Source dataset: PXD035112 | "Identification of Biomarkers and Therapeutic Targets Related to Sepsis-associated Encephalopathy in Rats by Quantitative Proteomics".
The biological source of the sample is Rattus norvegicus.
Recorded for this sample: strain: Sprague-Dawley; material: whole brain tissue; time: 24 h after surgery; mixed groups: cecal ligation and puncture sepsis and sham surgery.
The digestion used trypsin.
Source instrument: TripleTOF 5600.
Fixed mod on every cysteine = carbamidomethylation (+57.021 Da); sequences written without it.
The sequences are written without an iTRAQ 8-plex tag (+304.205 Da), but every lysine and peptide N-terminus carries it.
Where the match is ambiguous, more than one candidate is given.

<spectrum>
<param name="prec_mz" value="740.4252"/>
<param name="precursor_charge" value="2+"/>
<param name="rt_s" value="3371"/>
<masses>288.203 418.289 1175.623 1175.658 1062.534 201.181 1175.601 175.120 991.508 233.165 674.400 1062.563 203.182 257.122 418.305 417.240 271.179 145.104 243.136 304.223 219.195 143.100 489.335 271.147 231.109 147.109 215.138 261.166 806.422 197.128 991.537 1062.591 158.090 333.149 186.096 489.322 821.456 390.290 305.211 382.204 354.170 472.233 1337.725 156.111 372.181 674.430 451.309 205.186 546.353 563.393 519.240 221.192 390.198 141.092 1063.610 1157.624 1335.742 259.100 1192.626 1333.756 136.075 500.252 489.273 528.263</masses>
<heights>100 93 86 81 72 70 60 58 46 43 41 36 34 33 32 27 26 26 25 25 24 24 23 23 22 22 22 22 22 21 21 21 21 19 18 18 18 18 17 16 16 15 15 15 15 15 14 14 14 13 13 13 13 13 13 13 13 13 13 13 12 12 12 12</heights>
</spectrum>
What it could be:
#1 LAGQFLEELR - 99%
Mass error: -2.8 ppm | Backbone bonds with an ion: 6 of 9 | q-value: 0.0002 | Order not fixed by the main ion series: Q4-E7
Peaks accounted for: 158.09 is y1-NH3, 175.12 is y1, 257.12 is internal AGQ, 271.18 is y2-NH3, 288.20 is y2, 305.21 is intact tag, 417.24 is y3, 418.29 is b1, 489.34 is b2, 546.35 is b3, 991.51 is y8, 1062.56 is y9, 1063.61 is b7, 1175.62 is b8-NH3